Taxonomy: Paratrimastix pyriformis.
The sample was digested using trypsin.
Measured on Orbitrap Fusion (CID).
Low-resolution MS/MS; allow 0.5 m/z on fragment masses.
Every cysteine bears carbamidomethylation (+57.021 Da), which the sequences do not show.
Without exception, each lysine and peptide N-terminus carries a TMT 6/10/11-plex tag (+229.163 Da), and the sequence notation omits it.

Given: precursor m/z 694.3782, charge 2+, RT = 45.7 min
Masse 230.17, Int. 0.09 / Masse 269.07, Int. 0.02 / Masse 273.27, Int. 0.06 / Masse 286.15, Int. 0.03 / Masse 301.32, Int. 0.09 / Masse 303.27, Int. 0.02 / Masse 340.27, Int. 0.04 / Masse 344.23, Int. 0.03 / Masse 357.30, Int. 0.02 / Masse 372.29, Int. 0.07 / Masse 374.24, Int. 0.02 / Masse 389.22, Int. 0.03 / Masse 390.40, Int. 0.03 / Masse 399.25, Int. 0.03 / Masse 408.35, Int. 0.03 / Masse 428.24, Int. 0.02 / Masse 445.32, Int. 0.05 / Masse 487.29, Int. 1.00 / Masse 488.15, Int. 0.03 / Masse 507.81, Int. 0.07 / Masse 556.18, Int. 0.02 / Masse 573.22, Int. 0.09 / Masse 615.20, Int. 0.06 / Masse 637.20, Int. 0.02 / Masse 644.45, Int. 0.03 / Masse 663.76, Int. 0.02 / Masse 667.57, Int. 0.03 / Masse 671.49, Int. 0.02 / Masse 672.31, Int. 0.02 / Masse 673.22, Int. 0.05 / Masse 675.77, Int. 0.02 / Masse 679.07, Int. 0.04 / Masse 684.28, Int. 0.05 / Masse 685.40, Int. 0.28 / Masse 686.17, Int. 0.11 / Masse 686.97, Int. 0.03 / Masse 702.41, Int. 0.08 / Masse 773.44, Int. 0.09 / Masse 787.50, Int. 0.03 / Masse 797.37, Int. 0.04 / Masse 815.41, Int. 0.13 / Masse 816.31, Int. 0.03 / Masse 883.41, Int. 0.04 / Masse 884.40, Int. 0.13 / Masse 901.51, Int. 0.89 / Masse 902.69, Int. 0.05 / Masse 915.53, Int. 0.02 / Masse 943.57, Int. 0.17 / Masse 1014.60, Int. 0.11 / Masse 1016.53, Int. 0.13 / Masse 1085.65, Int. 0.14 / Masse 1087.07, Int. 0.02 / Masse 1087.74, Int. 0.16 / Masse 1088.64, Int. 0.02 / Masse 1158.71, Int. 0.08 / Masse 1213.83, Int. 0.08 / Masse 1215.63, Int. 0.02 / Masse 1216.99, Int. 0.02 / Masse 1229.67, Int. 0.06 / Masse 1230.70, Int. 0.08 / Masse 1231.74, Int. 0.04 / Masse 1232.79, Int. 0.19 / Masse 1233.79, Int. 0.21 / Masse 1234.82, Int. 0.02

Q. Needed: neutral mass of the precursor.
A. Computed: 1386.742 Da. Method: (m/z − 1.00728) × 2.

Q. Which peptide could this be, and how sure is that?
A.
- AADQSIQAAQR	99%

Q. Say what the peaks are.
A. y2 (303.27), y3 (374.24), y4 (445.32), y5 (573.22), y7 (773.44), y8 (901.51), y9 (1016.53), y10 (1087.74), b1 (301.32), b2 (372.29), b3 (487.29), b5 (702.41), b6 (815.41), b7 (943.57), b8 (1014.60), b9 (1085.65), b10 (1213.83), y2-NH3 (286.15), y4-NH3 (428.24), y8-H2O (883.41), y8-NH3 (884.40), b6-H2O (797.37), a1 (273.27), a6 (787.50), b3 M+1 (488.15), b6 M+1 (816.31), y8 M+1 (902.69), y10 M+1 (1088.64)

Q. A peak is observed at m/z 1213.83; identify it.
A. Peak m/z 1213.83 -> b10: the first 10 residues (AADQSIQAAQ), charge 1+.